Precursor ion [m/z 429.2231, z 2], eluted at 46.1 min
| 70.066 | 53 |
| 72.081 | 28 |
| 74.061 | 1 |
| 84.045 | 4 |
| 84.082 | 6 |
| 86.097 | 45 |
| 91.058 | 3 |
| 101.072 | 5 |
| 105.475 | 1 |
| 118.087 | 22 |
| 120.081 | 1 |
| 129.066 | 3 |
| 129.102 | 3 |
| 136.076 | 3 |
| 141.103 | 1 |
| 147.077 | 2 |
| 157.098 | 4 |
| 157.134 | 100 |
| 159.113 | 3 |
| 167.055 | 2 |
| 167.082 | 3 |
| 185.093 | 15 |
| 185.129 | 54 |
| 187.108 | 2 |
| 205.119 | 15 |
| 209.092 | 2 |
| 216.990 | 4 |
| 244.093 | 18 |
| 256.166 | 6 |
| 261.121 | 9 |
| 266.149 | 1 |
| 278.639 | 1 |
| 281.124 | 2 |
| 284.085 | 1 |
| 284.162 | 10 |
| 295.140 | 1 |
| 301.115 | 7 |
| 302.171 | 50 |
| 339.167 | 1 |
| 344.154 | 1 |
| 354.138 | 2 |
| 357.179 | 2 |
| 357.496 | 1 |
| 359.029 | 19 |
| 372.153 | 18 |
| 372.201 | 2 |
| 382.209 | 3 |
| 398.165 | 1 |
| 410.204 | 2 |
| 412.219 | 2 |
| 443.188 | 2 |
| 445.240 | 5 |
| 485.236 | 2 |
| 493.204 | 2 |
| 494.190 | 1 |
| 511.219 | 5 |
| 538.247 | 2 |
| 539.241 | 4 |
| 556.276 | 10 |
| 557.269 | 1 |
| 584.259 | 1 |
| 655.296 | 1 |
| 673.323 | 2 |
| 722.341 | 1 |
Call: ALAGDQPSV 99%
Modified residues: none
Monoisotopic mass: 856.4290 Da
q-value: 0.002
Protein's organism: Homo sapiens
Order not fixed by the main ion series: A1-L2, G4-Q6
Assigned peaks: a2 (157.134) | b2 (185.129) | imm. P (70.066) | y3 (302.171) | imm. L/I (86.097) | imm. V (72.081) | y1 (118.087) | internal DQ (244.093) | internal AGDQ (372.153) | y2 (205.119) | internal PS (185.093) | y3-18 (284.162) | b6 (556.276) | internal GDQ (301.115) | b3 (256.166) | imm. Q (101.072) | internal PS-28 (157.098) | b6-17 (539.241) | imm. Q-17 (84.045) | internal AG (129.066) | internal PS-18 (167.082) | y7 (673.323) | y4-18 (412.219) | y2-18 (187.108) | b5-18 (410.204) | internal LAGD (357.179) | b8-18 (722.341) | internal GDQP (398.165)

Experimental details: Species: Homo sapiens. Sample conditions: extract: MHC class I immunoprecipitated peptides. Enzyme: none (no digestion step). Instrument used: orbitrap.